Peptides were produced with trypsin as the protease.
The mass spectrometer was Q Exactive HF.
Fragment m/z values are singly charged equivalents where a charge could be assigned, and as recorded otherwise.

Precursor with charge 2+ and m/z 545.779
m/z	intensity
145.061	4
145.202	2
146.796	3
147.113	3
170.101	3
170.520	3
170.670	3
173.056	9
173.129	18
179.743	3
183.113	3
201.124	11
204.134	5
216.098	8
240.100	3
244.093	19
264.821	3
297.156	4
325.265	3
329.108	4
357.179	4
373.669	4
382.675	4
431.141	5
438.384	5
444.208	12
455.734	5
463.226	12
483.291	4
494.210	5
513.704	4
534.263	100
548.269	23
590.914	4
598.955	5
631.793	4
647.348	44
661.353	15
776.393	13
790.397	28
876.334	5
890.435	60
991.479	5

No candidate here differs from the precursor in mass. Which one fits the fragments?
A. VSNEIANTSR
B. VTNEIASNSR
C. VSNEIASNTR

B (VTNEIASNSR).

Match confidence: near certain
Assigned peaks: 463.23 [y4], 534.26 [y5], 647.35 [y6], 776.39 [y7], 890.44 [y8], 991.48 [y9], 201.12 [b2], 444.21 [b4], 183.11 [b2-H2O], 297.16 [b3-H2O], 173.13 [a2], 216.10 [int TN], 244.09 [int NE], 357.18 [int NEI]